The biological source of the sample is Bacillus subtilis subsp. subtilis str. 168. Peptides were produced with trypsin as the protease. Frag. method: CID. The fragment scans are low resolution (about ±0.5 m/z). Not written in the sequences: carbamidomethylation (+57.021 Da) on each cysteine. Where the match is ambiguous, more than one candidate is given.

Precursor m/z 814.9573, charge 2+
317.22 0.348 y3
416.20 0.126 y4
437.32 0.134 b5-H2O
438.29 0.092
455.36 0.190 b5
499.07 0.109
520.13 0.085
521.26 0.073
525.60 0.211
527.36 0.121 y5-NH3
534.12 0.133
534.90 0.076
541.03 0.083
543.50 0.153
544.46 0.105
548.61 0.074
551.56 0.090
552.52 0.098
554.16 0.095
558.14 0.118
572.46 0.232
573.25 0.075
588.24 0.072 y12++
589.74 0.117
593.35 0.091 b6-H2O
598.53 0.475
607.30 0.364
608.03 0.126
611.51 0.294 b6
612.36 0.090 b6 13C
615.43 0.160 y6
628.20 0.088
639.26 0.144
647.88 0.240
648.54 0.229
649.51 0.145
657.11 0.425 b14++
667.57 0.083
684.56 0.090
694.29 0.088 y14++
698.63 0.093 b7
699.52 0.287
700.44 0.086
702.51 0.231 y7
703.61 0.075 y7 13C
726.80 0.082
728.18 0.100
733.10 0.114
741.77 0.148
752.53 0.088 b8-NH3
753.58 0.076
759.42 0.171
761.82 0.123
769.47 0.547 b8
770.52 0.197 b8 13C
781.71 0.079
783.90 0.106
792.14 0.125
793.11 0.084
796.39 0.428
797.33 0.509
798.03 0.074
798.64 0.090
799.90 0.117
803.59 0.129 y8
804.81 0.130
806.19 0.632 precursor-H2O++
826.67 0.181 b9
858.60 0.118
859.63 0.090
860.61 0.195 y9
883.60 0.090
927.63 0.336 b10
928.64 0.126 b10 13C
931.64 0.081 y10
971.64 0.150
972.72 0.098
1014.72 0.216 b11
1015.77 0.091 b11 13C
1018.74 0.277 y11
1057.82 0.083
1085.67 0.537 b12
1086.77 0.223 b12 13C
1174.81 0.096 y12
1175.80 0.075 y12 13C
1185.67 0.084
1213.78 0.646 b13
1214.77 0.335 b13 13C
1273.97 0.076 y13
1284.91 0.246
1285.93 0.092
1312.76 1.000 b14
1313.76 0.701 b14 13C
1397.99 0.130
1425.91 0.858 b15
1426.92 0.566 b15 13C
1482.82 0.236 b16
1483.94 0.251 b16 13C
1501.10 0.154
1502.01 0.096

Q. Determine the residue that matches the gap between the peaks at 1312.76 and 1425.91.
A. Observed difference: 113.15. Matching residue: leucine or isoleucine (L/I). Residue mass: 113.08.

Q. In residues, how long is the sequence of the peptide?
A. Number of residues: 17.

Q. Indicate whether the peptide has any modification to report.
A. No modifications to list.

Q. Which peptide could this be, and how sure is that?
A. GGQLVRSAGTSAQVLGK
Probability: 99%

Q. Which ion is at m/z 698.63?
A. m/z 698.63: b7, the first 7 residues (GGQLVRS), charge 1+.

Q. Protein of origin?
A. Large ribosomal subunit protein uL2 (rplB, P42919), residues 151 to 167.

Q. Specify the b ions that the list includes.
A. b5, b6, b7, b8, b9, b10, b11, b12, b13, b14, b15 and b16.

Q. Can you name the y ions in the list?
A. y3, y4, y6, y7, y8, y9, y10, y11, y12, y13 and y14.